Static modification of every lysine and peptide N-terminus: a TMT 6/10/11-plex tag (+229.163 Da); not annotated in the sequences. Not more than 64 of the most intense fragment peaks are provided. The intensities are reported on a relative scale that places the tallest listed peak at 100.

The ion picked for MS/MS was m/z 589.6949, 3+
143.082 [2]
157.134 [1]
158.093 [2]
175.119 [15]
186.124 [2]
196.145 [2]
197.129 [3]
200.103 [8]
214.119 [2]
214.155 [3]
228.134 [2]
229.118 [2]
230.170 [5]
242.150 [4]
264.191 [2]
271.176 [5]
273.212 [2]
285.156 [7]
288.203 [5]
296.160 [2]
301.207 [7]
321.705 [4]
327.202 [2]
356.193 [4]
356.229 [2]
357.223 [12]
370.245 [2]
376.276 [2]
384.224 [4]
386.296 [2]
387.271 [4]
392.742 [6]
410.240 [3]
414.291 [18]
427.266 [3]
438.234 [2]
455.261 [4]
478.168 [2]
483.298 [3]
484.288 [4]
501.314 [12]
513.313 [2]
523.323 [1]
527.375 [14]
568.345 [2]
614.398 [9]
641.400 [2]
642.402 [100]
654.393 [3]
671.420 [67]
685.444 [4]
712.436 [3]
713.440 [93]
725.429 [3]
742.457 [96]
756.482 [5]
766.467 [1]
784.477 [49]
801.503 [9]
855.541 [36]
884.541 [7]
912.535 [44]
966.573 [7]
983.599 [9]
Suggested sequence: ALLDAAQIAGLNVLR
P(correct): 99%
Modified residues: only the fixed ones | Chemical formula: C76[13C]4H140N21[15N]O22 | Calculated mass: 1766.0617 Da | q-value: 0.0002 | Species: Drosophila melanogaster | Neutral mass: 1766.063 Da | Order not fixed by the main ion series: none
Annotation:
internal AA	143.082
y1-NH3	158.093
y1	175.119
internal NV-CO	186.124
internal AQ	200.103
internal NV	214.119
internal QI-CO	214.155
internal LN	228.134
internal LD	229.118
whole tag	230.170
internal QI	242.150
y2-NH3	271.176
a1	273.212
internal GLN	285.156
y2	288.203
b1	301.207
internal LNV	327.202
internal AGLN	356.193
y3-NH3	370.245
internal AAQI	384.224
a2	386.296
y3	387.271
b2	414.291
y4-NH3	484.288
y4	501.314
b3	527.375
y5	614.398
b4	642.402
y6-NH3	654.393
y6	671.420
a5	685.444
b5	713.440
y7-NH3	725.429
y7	742.457
a6	756.482
b6-H2O	766.467
b6	784.477
y8	855.541
a7	884.541
b7	912.535
y9-NH3	966.573
y9	983.599

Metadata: This sample is of Drosophila melanogaster origin. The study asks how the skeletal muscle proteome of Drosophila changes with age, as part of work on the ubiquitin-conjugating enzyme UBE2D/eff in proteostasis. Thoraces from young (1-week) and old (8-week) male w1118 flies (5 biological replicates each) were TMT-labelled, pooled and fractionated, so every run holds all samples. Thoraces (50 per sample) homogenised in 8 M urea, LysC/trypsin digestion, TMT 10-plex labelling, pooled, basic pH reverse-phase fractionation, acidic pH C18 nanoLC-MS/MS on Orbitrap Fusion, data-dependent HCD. Experimental condition: run type: fraction series; strain: w1118; material: thorax (skeletal muscle), male; mixed conditions: age 1 week and 8 weeks; fraction: 15. Digestion protease: trypsin. Setup: Orbitrap Fusion, HCD.